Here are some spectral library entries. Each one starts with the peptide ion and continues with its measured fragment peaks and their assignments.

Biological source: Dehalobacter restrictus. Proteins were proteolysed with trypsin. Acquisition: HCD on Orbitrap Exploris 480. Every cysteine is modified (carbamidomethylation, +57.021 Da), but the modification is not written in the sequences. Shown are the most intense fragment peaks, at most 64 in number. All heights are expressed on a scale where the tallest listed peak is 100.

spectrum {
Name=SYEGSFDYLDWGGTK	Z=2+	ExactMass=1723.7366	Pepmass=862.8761
> (110.071 | 7)
> (120.081 | 13) "imm F"
> (129.102 | 5) "y1-H2O"
> (136.076 | 18) "imm Y"
> (143.118 | 9)
> (147.113 | 5) "y1"
> (159.076 | 3) "GT internal"
> (169.061 | 3) "EG-H2O internal"
> (171.113 | 3)
> (175.119 | 7)
> (178.086 | 3)
> (187.072 | 5) "EG internal"
> (187.144 | 4)
> (223.108 | 100) "a2"
> (244.093 | 4)
> (248.161 | 3) "y2"
> (251.103 | 29) "b2"
> (256.093 | 4) "EGS-H2O internal"
> (256.202 | 6)
> (263.103 | 2) "FD internal"
> (265.119 | 4) "YE-CO internal"
> (274.104 | 3) "EGS internal"
> (288.204 | 5)
> (293.114 | 6) "YE internal"
> (305.182 | 6) "y3"
> (350.135 | 4) "YEG internal"
> (358.209 | 2)
> (362.204 | 19) "y4"
> (380.144 | 4) "b3"
> (439.229 | 3)
> (467.225 | 5)
> (514.299 | 12)
> (518.188 | 7)
> (529.345 | 2)
> (548.283 | 34) "y5"
> (569.294 | 7)
> (602.295 | 4)
> (613.368 | 4)
> (630.288 | 7)
> (663.310 | 25) "y6"
> (698.884 | 4)
> (726.452 | 2)
> (743.372 | 3)
> (776.394 | 18) "y7"
> (799.395 | 12)
> (854.519 | 5)
> (928.520 | 4)
> (939.457 | 20) "y8"
> (983.552 | 10)
> (999.562 | 5)
> (1054.484 | 22) "y9"
> (1096.636 | 14)
> (1113.563 | 3)
> (1127.618 | 3)
> (1198.656 | 3)
> (1201.553 | 14) "y10"
> (1212.627 | 3)
> (1259.700 | 12)
> (1288.584 | 8) "y11"
> (1327.580 | 2)
> (1345.606 | 20) "y12"
> (1441.744 | 3)
> (1456.635 | 4) "y13-H2O"
> (1474.648 | 7) "y13"
}
Assignment confidence: 99%

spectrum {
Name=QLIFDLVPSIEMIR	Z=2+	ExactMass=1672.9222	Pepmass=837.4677
> (116.071 | 9)
> (120.081 | 18) "imm F"
> (129.102 | 11)
> (130.086 | 8)
> (136.076 | 10)
> (147.113 | 9)
> (175.119 | 10) "y1"
> (183.113 | 12)
> (183.149 | 8)
> (185.165 | 11)
> (197.129 | 11)
> (201.124 | 16)
> (213.160 | 11)
> (214.155 | 19) "a2"
> (215.139 | 17)
> (224.140 | 10) "b2-H2O"
> (227.176 | 8)
> (229.119 | 17)
> (242.150 | 22) "b2"
> (243.135 | 7)
> (287.099 | 23)
> (311.172 | 9)
> (326.172 | 15)
> (329.182 | 8)
> (338.208 | 9) "b3-NH3"
> (355.162 | 11)
> (355.234 | 13) "b3"
> (376.187 | 14) "IFD internal"
> (402.126 | 22)
> (410.240 | 10)
> (425.237 | 14) "DLVP internal"
> (470.187 | 19)
> (474.329 | 8)
> (480.174 | 9)
> (487.214 | 10)
> (497.199 | 10)
> (498.183 | 14)
> (515.209 | 26)
> (523.323 | 7)
> (544.318 | 14)
> (572.308 | 11)
> (583.273 | 11)
> (593.306 | 10)
> (600.301 | 15) "b5-NH3"
> (621.402 | 16)
> (657.401 | 15)
> (685.393 | 12)
> (720.465 | 9)
> (755.441 | 11)
> (756.464 | 7)
> (768.431 | 12)
> (786.440 | 9)
> (845.456 | 60) "y7"
> (861.538 | 11)
> (944.524 | 20) "y8"
> (1017.536 | 35)
> (1018.540 | 57)
> (1045.630 | 100)
> (1057.607 | 12) "y9"
> (1131.626 | 22)
> (1172.632 | 16) "y10"
> (1231.668 | 8)
> (1319.701 | 25) "y11"
> (1432.781 | 7) "y12"
}
Assignment confidence: 99%

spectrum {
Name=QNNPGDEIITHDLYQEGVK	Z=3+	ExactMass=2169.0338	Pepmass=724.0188
> (110.071 | 40) "imm H"
> (129.102 | 33) "y1-H2O"
> (130.086 | 21) "y1-NH3"
> (136.076 | 13) "imm Y"
> (147.113 | 40) "y1"
> (175.119 | 10)
> (181.061 | 20)
> (198.087 | 25)
> (208.072 | 18)
> (209.056 | 12)
> (221.129 | 21)
> (225.098 | 27) "b2-H2O"
> (226.082 | 45) "b2-NH3"
> (243.109 | 40) "b2"
> (249.124 | 27)
> (261.127 | 11)
> (270.109 | 27) "PGD internal"
> (295.104 | 21)
> (302.099 | 11) "GDE internal"
> (303.203 | 28) "y3"
> (323.099 | 27)
> (339.141 | 22) "b3-H2O"
> (340.125 | 33) "b3-NH3"
> (357.152 | 17) "b3"
> (362.207 | 19)
> (399.151 | 38) "PGDE internal"
> (432.245 | 17) "y4"
> (484.239 | 13)
> (487.298 | 23)
> (509.242 | 18)
> (512.235 | 28) "PGDEI internal"
> (544.300 | 12)
> (544.769 | 33) "y9++"
> (560.304 | 17) "y5"
> (568.843 | 14)
> (595.295 | 26) "y10++"
> (600.842 | 20)
> (605.304 | 34) "y16+++"
> (608.241 | 11) "b6-H2O"
> (625.318 | 12) "PGDEII internal"
> (631.966 | 16)
> (651.838 | 16) "y11++"
> (692.901 | 77)
> (699.378 | 100) "y12-H2O++"
> (708.380 | 15) "y12++"
> (718.015 | 18) "precursor-H2O+++"
> (718.348 | 27) "precursor-NH3+++"
> (737.284 | 20) "b7-H2O"
> (763.896 | 12) "y13-H2O++"
> (772.901 | 13) "y13++"
> (827.473 | 35)
> (830.414 | 14) "y14++"
> (836.451 | 29) "y7"
> (850.356 | 16)
> (858.925 | 31) "y15++"
> (898.945 | 12) "y16-NH3++"
> (907.451 | 73) "y16++"
> (940.556 | 27)
> (951.477 | 62) "y8"
> (964.469 | 14) "y17++"
> (1023.594 | 13)
> (1088.535 | 49) "y9"
> (1189.584 | 68) "y10"
> (1302.669 | 30) "y11"
}
Assignment confidence: 99%

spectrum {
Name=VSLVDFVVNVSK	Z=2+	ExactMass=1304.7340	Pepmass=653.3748
> (120.081 | 37) "imm F"
> (129.102 | 19) "y1-H2O"
> (130.086 | 10) "y1-NH3"
> (136.076 | 36)
> (147.113 | 15) "y1"
> (159.113 | 30) "a2"
> (169.097 | 16) "b2-H2O"
> (171.113 | 7)
> (173.128 | 64) "SL-CO internal"
> (175.119 | 12)
> (185.165 | 43) "LV-CO internal"
> (187.108 | 44) "b2"
> (197.128 | 6)
> (201.123 | 53) "SL internal"
> (202.082 | 5)
> (213.160 | 17) "LV internal"
> (214.119 | 13) "VN internal"
> (215.103 | 7) "VD internal"
> (218.150 | 6)
> (234.145 | 26) "y2"
> (235.108 | 6) "DF-CO internal"
> (245.129 | 5)
> (247.145 | 5) "FV internal"
> (249.124 | 9)
> (263.103 | 13) "DF internal"
> (272.160 | 6)
> (282.182 | 93) "b3-H2O"
> (300.192 | 24) "b3"
> (313.187 | 15) "VVN internal"
> (328.186 | 13) "LVD internal"
> (333.213 | 14) "y3"
> (362.171 | 42) "VDF internal"
> (371.265 | 8)
> (405.178 | 6)
> (430.228 | 8) "y4-NH3"
> (433.246 | 6)
> (436.222 | 8)
> (447.257 | 47) "y4"
> (460.255 | 7) "FVVN internal"
> (461.239 | 23) "VDFV internal"
> (544.278 | 6)
> (546.325 | 53) "y5"
> (562.287 | 6)
> (564.280 | 25)
> (575.281 | 16)
> (629.323 | 6)
> (643.344 | 7) "b6-H2O"
> (645.393 | 31) "y6"
> (646.372 | 11)
> (650.310 | 5)
> (657.325 | 7)
> (674.351 | 20)
> (677.363 | 10)
> (745.436 | 9)
> (773.422 | 9)
> (792.460 | 38) "y7"
> (888.505 | 9)
> (890.463 | 6) "y8-NH3"
> (907.488 | 100) "y8"
> (949.474 | 6)
> (1006.556 | 52) "y9"
> (1075.627 | 6)
> (1119.639 | 14) "y10"
> (1206.675 | 17) "y11"
}
Assignment confidence: 99%

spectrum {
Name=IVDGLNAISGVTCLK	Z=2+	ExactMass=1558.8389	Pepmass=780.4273
> (130.086 | 4) "y1-NH3"
> (143.118 | 4)
> (147.113 | 5) "y1"
> (185.165 | 78) "a2"
> (186.087 | 4) "NA internal"
> (213.160 | 31) "b2"
> (228.135 | 4) "LN internal"
> (240.134 | 4) "ISG-H2O internal"
> (253.228 | 6)
> (258.146 | 7) "ISG internal"
> (260.197 | 7) "y2"
> (262.086 | 4) "TC internal"
> (272.125 | 10) "VDG internal"
> (281.223 | 8)
> (285.156 | 5) "GLN internal"
> (286.140 | 23) "DGL internal"
> (299.172 | 8) "LNA internal"
> (328.187 | 10) "b3"
> (339.203 | 6)
> (356.193 | 7) "GLNA internal"
> (357.214 | 10) "a4"
> (385.208 | 23) "b4"
> (399.224 | 13)
> (400.184 | 9) "DGLN internal"
> (420.228 | 24) "y3"
> (426.200 | 4)
> (443.225 | 4)
> (454.193 | 8)
> (454.230 | 4)
> (470.298 | 11) "a5"
> (471.219 | 18)
> (498.294 | 4) "b5"
> (521.275 | 51) "y4"
> (525.267 | 4)
> (539.281 | 7)
> (542.292 | 3)
> (553.260 | 4)
> (556.308 | 3)
> (567.274 | 4)
> (567.314 | 4)
> (570.288 | 5)
> (584.303 | 6)
> (595.308 | 6) "b6-NH3"
> (618.292 | 7)
> (620.343 | 9) "y5"
> (638.353 | 4)
> (666.346 | 6) "b7-NH3"
> (677.365 | 35) "y6"
> (683.372 | 11) "b7"
> (746.390 | 4) "y7-H2O"
> (764.397 | 100) "y7"
> (859.469 | 3) "y8-H2O"
> (877.481 | 55) "y8"
> (948.518 | 41) "y9"
> (1045.540 | 7) "y10-NH3"
> (1062.561 | 67) "y10"
> (1073.528 | 3)
> (1175.645 | 8) "y11"
> (1215.646 | 3) "y12-NH3"
> (1232.666 | 18) "y12"
> (1329.686 | 3) "y13-H2O"
> (1330.670 | 7) "y13-NH3"
> (1347.693 | 41) "y13"
> (1446.760 | 3) "y14"
}
Assignment confidence: 99%

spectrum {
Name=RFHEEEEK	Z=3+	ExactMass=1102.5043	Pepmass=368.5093
> (110.071 | 100) "imm H"
> (112.087 | 21) "imm R-NH3"
> (115.087 | 14)
> (129.102 | 59) "y1-H2O"
> (130.086 | 25) "y1-NH3"
> (147.113 | 21) "y1"
> (156.077 | 6)
> (157.108 | 19)
> (158.092 | 11)
> (173.129 | 26)
> (175.119 | 89)
> (185.092 | 10)
> (192.111 | 62)
> (194.129 | 7)
> (195.076 | 9)
> (207.124 | 34)
> (212.139 | 10)
> (213.087 | 9)
> (213.124 | 9)
> (221.122 | 13) "b3++"
> (223.156 | 6)
> (225.099 | 7)
> (237.135 | 11)
> (241.083 | 15)
> (246.156 | 65)
> (248.653 | 11)
> (249.099 | 6)
> (251.150 | 8)
> (253.130 | 10)
> (254.162 | 12)
> (255.146 | 66)
> (257.248 | 10)
> (258.144 | 13) "y2-H2O"
> (271.646 | 8)
> (272.172 | 8)
> (274.860 | 6)
> (276.156 | 7) "y2"
> (276.182 | 7) "a2"
> (285.643 | 12) "b4++"
> (304.176 | 10) "b2"
> (306.158 | 7)
> (309.191 | 8)
> (311.687 | 9)
> (336.167 | 8)
> (350.166 | 22) "b5++"
> (350.229 | 26)
> (351.213 | 42)
> (352.197 | 25)
> (359.171 | 8)
> (362.504 | 6) "precursor-H2O+++"
> (383.215 | 55)
> (385.777 | 9)
> (405.680 | 6) "b6-H2O++"
> (414.686 | 14) "b6++"
> (441.236 | 26) "b3"
> (463.231 | 18)
> (473.247 | 17)
> (491.224 | 9)
> (496.298 | 11)
> (501.277 | 9)
> (512.293 | 8)
> (537.244 | 13)
> (609.288 | 12)
> (638.360 | 7)
}
Assignment confidence: 99%